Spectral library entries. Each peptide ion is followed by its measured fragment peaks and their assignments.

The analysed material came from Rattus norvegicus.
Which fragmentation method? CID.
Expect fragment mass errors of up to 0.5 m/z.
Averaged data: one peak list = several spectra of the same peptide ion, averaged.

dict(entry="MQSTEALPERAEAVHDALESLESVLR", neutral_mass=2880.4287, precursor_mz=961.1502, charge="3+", mz=[474.2, 685.1, 803.4, 804.5, 825.9, 826.6, 875.1, 883.4, 884.1, 887.3, 902.1, 908.1, 909.1, 914.6, 917.8, 918.7, 919.7, 920.5, 924.4, 925.1, 926.1, 928.7, 932.4, 933.6, 934.5, 935.3, 939.7, 940.7, 942.6, 943.5, 944.3, 945.5, 948.2, 949.4, 1000.9, 1005.2, 1012.9, 1040.3, 1041.2, 1045.5, 1046.6, 1061.3, 1062.2, 1083.5, 1116.6, 1117.8, 1118.8, 1130.8, 1131.7, 1153.0, 1153.7, 1154.3, 1186.9, 1187.7, 1204.7, 1231.4, 1232.5, 1268.8, 1311.9, 1312.7, 1368.4, 1369.5, 1513.6, 1514.6], intensity=[15, 30, 38, 20, 24, 14, 23, 22, 31, 18, 15, 15, 16, 14, 22, 62, 46, 16, 24, 68, 40, 14, 44, 34, 35, 26, 35, 21, 19, 23, 21, 18, 34, 42, 19, 14, 15, 51, 14, 33, 14, 100, 46, 17, 41, 46, 18, 17, 18, 26, 24, 14, 14, 16, 30, 35, 20, 19, 54, 41, 25, 17, 22, 19], label=["y4", "", "y7", "y7 isotope", "", "", "", "b16++", "", "", "", "", "", "", "", "b17++", "", "", "", "", "", "", "y8", "", "", "", "", "", "", "", "", "", "y17++", "", "", "", "y18++", "b19++", "", "y9", "y9 isotope", "y19++", "", "b20++", "y10", "y20++", "", "", "", "y21++", "", "", "", "", "b22++", "y11", "y11 isotope", "", "y24++", "", "", "", "b14", "b14 isotope"])
Certainty: 99%

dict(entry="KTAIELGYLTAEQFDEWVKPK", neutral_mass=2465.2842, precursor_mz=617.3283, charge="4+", mz=[357.2, 414.3, 424.9, 438.9, 481.5, 493.5, 495.5, 525.2, 531.2, 543.3, 544.3, 545.7, 546.5, 572.5, 576.2, 579.6, 581.3, 582.3, 585.4, 586.5, 588.7, 589.6, 590.5, 591.2, 594.2, 595.5, 596.3, 598.5, 599.8, 600.4, 603.5, 604.5, 605.2, 605.8, 607.6, 608.7, 636.2, 642.3, 653.6, 656.4, 666.9, 689.1, 690.0, 713.3, 714.4, 739.6, 740.5, 741.6, 774.3, 786.8, 787.6, 796.2, 797.0, 825.8, 861.4, 868.7, 869.6, 876.4, 877.6, 878.5, 896.9, 898.1, 906.2, 907.1], intensity=[6, 6, 7, 7, 7, 13, 16, 10, 18, 19, 5, 11, 5, 5, 7, 16, 6, 6, 13, 5, 5, 4, 10, 6, 4, 9, 9, 22, 11, 5, 4, 17, 7, 5, 9, 24, 8, 11, 20, 10, 6, 36, 5, 15, 7, 100, 11, 4, 8, 16, 8, 52, 10, 8, 4, 18, 5, 15, 28, 10, 22, 11, 21, 5], label=["", "b4", "", "", "", "y12+++", "b9++", "", "y13+++", "b5", "b5 isotope", "b10++", "", "", "", "", "b11++", "", "", "", "", "", "", "", "", "", "", "", "", "", "", "y15+++", "", "", "", "", "", "", "y10++", "b6", "", "y11++", "", "b7", "b7 isotope", "y12++", "", "", "", "", "", "y13++", "", "", "", "", "", "b8", "y14++", "", "", "", "y15++", ""])
Certainty: 99%

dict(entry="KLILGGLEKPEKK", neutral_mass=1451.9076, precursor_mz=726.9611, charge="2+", mz=[275.3, 337.3, 355.4, 468.5, 483.4, 501.4, 502.5, 525.5, 590.3, 595.3, 597.7, 598.8, 599.8, 606.7, 607.4, 611.5, 612.5, 625.6, 629.5, 630.5, 644.9, 645.6, 654.2, 655.2, 659.9, 660.6, 662.9, 663.7, 664.8, 669.1, 670.1, 675.4, 695.5, 696.5, 705.4, 706.8, 708.5, 709.2, 710.2, 711.5, 712.4, 714.5, 717.7, 718.2, 719.1, 719.7, 824.6, 825.5, 839.6, 928.5, 933.6, 952.6, 953.6, 954.7, 985.5, 986.6, 1098.6, 1099.6, 1168.6, 1178.7, 1179.7, 1180.7, 1211.7, 1306.7], intensity=[5, 4, 8, 7, 4, 12, 3, 4, 4, 3, 3, 3, 3, 11, 3, 4, 3, 3, 13, 4, 3, 3, 81, 17, 4, 4, 33, 24, 4, 17, 4, 7, 6, 4, 4, 4, 5, 12, 7, 4, 3, 4, 66, 100, 15, 3, 15, 6, 3, 5, 3, 17, 10, 3, 15, 8, 8, 5, 3, 17, 9, 3, 3, 3], label=["y2", "b3-H2O", "b3", "b4", "y4-H2O", "y4", "y4 isotope", "b5", "", "", "", "", "", "y11++", "", "y5-H2O", "", "", "y5", "y5 isotope", "", "", "b12++ or y12-H2O++", "", "", "", "y12++", "", "", "", "", "", "b7", "", "", "", "", "", "", "", "", "", "", "parent-H2O++", "", "", "b8", "b8 isotope", "", "y8", "", "b9", "b9 isotope", "", "y9", "y9 isotope", "y10", "y10 isotope", "", "b11", "b11 isotope", "", "y11", ""])
Certainty: 99%

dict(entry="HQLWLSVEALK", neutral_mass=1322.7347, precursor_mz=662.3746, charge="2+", mz=[248.1, 249.1, 266.1, 331.3, 343.3, 344.2, 361.2, 362.3, 379.3, 411.2, 460.4, 497.4, 506.3, 524.1, 532.6, 533.3, 549.3, 559.4, 565.3, 585.1, 586.0, 593.9, 606.0, 608.7, 609.4, 626.6, 628.4, 634.3, 636.2, 639.5, 640.2, 643.3, 645.1, 646.4, 647.4, 648.5, 649.4, 650.4, 652.6, 653.5, 654.6, 678.4, 759.4, 760.5, 765.5, 796.4, 816.3, 864.5, 909.4, 910.4, 945.4, 946.5, 947.5, 993.4, 994.5, 1058.5, 1059.5, 1060.6, 1064.4, 1065.5, 1177.5, 1178.5, 1186.5, 1187.6], intensity=[10, 19, 23, 6, 7, 12, 19, 4, 9, 5, 7, 4, 4, 4, 4, 6, 4, 6, 8, 41, 4, 5, 4, 7, 4, 29, 5, 4, 5, 5, 5, 12, 99, 35, 10, 4, 5, 4, 13, 29, 5, 6, 24, 8, 4, 5, 6, 4, 6, 7, 55, 25, 4, 9, 5, 100, 51, 8, 11, 6, 12, 7, 25, 14], label=["b2-H2O", "b2-NH3", "b2", "", "", "", "b3-H2O", "b3-H2O isotope", "", "", "", "", "", "", "", "", "", "", "b4", "", "", "y10++", "", "", "", "", "", "", "", "", "", "", "", "y6", "y6 isotope", "", "", "", "", "parent-H2O++", "", "b5", "y7", "y7 isotope", "", "", "", "b7", "", "", "y8", "y8 isotope", "", "b8", "b8 isotope", "y9", "y9 isotope", "", "b9", "b9 isotope", "b10", "b10 isotope", "y10", "y10 isotope"])
Certainty: 99%

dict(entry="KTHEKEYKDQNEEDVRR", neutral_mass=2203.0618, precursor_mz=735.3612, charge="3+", mz=[430.4, 505.5, 514.6, 515.3, 523.4, 545.4, 581.0, 598.6, 624.4, 645.0, 653.5, 659.3, 666.9, 671.2, 672.5, 678.0, 681.3, 682.1, 686.9, 687.7, 690.9, 692.9, 693.8, 696.4, 702.6, 703.9, 709.3, 711.9, 715.1, 717.5, 718.3, 720.5, 723.7, 726.5, 775.1, 791.3, 822.2, 830.2, 831.1, 846.3, 855.2, 856.1, 879.7, 888.2, 910.7, 919.5, 920.2, 957.8, 979.3, 980.0, 988.2, 989.1, 1007.2, 1015.7, 1016.8, 1022.0, 1034.4, 1038.7, 1039.6, 1043.9, 1044.6, 1045.3, 1159.5, 1160.7], intensity=[9, 3, 38, 7, 18, 4, 9, 6, 3, 2, 9, 55, 3, 5, 5, 7, 9, 3, 36, 3, 3, 100, 3, 4, 5, 6, 10, 5, 19, 8, 8, 7, 29, 19, 3, 12, 3, 3, 3, 8, 36, 4, 3, 15, 12, 13, 13, 4, 7, 3, 51, 10, 9, 14, 3, 3, 4, 17, 3, 4, 4, 5, 8, 6], label=["y3 or y10+++", "", "", "", "y8++", "y4", "y9++", "", "b5", "", "", "y15+++", "", "", "", "", "", "", "", "", "", "y16+++", "", "", "", "", "", "", "", "", "", "", "", "y11++", "", "y12++", "", "", "", "", "y13++", "", "", "b14++", "", "y14++", "", "", "", "", "y15++", "", "", "b16++", "", "", "", "y16++", "", "", "b8", "", "b9", ""])
Certainty: 99%